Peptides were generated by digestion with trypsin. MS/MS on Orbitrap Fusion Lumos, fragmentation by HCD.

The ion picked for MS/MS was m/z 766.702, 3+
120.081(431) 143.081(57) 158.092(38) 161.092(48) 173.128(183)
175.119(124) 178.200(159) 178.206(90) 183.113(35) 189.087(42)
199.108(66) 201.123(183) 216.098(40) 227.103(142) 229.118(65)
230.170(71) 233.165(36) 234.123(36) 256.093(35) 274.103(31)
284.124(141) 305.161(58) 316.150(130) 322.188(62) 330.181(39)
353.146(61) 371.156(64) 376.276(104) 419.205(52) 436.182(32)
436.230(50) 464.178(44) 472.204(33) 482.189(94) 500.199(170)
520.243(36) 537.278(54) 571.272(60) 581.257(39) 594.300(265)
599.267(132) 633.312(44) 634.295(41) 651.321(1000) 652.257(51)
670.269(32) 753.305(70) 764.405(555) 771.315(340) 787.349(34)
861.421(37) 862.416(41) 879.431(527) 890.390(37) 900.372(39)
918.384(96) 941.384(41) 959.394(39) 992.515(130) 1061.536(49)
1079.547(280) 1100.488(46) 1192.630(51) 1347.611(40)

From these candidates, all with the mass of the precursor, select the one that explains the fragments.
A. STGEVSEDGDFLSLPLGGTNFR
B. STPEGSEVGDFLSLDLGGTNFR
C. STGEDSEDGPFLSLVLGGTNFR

B: STPEGSEVGDFLSLDLGGTNFR. Totals of matched b and y ions: 8 for A, 15 for B and 8 for C.

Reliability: 0.99
Peak assignments: 175.119 is y1, 322.188 is y2, 436.230 is y3, 537.278 is y4, 594.300 is y5, 651.321 is y6, 764.405 is y7, 879.431 is y8, 992.515 is y9, 1079.547 is y10, 1192.630 is y11, 189.087 is b2, 472.204 is b5, 787.349 is b8, 959.394 is b10, 158.092 is y1-NH3, 305.161 is y2-NH3, 419.205 is y3-NH3, 633.312 is y6-H2O, 634.295 is y6-NH3, 861.421 is y8-H2O, 1061.536 is y10-H2O, 670.269 is b7-H2O, 941.384 is b10-H2O, 161.092 is a2, 173.128 is int(LS-CO), 183.113 is int(LS-H2O), 199.108 is int(TP), 201.123 is int(LS), 216.098 is int(TN), 227.103 is int(PE), 229.118 is int(EV), 256.093 is int(EGS-H2O), 274.103 is int(EGS), 284.124 is int(PEG), 316.150 is int(SEV), 371.156 is int(PEGS), 500.199 is int(PEGSE), 599.267 is int(PEGSEV), 120.081 is imm(F)